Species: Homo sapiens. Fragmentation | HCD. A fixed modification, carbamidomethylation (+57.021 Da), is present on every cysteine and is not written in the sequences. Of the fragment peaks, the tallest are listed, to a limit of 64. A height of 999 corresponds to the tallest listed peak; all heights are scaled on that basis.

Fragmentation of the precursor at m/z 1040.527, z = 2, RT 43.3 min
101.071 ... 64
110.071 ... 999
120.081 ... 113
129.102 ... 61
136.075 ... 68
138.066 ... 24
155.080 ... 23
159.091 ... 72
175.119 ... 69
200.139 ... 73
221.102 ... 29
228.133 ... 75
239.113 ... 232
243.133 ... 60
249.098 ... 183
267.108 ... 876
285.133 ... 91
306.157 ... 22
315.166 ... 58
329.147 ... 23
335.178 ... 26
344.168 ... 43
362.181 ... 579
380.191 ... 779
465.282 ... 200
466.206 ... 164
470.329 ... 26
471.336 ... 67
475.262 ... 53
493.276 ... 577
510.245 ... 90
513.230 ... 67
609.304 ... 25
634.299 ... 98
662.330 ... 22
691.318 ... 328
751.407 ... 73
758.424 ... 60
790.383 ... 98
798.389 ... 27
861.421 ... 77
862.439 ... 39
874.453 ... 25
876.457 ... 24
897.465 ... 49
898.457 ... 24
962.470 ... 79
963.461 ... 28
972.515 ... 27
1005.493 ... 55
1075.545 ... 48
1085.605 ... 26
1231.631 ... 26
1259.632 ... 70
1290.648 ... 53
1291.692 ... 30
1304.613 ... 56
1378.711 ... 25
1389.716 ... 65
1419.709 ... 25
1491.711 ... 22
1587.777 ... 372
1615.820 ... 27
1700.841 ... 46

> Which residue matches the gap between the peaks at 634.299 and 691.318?
With a residue mass of 57.021, glycine (G) matches the gap of 57.019.

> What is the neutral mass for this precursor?
2079.039 Da, the result of (m/z minus 1.00728) times 2.

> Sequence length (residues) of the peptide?
19 residues in total.

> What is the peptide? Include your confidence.
HELLPSVNDITAVGPAHFY
Certainty: 0.99

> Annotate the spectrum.
| m/z | ion |
|---|---|
| 110.07 | imm. H |
| 120.08 | imm. F |
| 136.08 | imm. Y |
| 155.08 | internal-GP |
| 228.13 | internal-AVG |
| 239.11 | a_2 |
| 243.13 | internal-EL |
| 249.10 | b_2-H2O |
| 267.11 | b_2 |
| 285.13 | internal-HF |
| 306.16 | internal-PAH |
| 329.15 | y_2 |
| 362.18 | b_3-H2O |
| 380.19 | b_3 |
| 465.28 | a_4 |
| 466.21 | y_3 |
| 475.26 | b_4-H2O |
| 493.28 | b_4 |
| 513.23 | internal-PSVND |
| 634.30 | y_5 |
| 691.32 | y_6 |
| 758.42 | b_7-H2O |
| 790.38 | y_7 |
| 861.42 | y_8 |
| 876.46 | b_17^2 |
| 898.46 | y_17-H2O^2 |
| 962.47 | y_9 |
| 1005.49 | b_9 |
| 1075.55 | y_10 |
| 1290.65 | b_12 |
| 1304.61 | y_12 |
| 1389.72 | b_13 |
| 1587.78 | y_15 |
| 1700.84 | y_16 |